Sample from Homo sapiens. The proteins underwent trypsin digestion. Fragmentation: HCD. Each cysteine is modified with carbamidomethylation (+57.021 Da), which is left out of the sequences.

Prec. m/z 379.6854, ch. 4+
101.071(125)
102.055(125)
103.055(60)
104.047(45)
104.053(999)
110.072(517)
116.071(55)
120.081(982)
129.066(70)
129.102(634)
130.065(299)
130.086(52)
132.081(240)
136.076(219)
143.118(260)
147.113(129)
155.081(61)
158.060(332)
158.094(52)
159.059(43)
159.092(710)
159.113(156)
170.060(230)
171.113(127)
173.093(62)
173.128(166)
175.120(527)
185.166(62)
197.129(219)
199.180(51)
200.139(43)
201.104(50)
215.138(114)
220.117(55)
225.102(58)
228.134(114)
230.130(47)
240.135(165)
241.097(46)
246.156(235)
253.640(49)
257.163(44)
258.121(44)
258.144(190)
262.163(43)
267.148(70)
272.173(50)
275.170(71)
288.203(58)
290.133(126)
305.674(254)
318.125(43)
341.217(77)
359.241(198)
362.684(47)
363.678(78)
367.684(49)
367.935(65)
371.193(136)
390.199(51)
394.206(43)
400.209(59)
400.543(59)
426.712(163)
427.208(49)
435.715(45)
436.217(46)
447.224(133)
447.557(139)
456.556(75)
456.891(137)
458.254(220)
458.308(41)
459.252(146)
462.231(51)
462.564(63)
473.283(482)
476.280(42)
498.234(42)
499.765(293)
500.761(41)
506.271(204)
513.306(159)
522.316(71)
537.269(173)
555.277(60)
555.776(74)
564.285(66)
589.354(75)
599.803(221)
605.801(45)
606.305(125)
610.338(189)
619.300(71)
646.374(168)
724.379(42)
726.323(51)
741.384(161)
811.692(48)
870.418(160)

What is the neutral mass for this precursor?
Multiplying (m/z − 1.00728) by 4 gives a neutral mass of 1514.712 Da.

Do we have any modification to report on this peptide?
No, none.

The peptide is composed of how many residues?
12 amino acid residues.

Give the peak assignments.
  102.055 Imm-E
  104.053 Imm-M
  110.072 Imm-H
  158.094 y1-NH3
  159.092 Imm-W
  175.120 y1
  246.156 y2
  290.133 a2
  305.674 y5++
  318.125 b2
  359.241 y3
  362.684 y6-NH3++
  371.193 y6++
  400.209 y10+++
  400.543 y10+++ iso1
  426.712 y7-H2O++
  427.208 y7-NH3++
  435.715 y7++
  436.217 y7++ iso1
  462.231 y11+++
  462.564 y11+++ iso1
  473.283 y4
  499.765 y8++
  555.277 y9-H2O++
  555.776 y9-NH3++
  564.285 y9++
  599.803 y10++
  610.338 y5
  741.384 y6
  870.418 y7

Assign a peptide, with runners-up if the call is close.
MWAEKEMHNLAR
Estimated confidence: firm

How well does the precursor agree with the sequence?
Theoretical m/z 379.6853; mass error +0.2 ppm.

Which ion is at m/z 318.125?
The peak at m/z 318.125 is the ion b2, which here means the first 2 residues (MW), charge 1+.

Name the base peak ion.
Assignment for m/z 104.053: Imm-M, i.e. the immonium ion of methionine.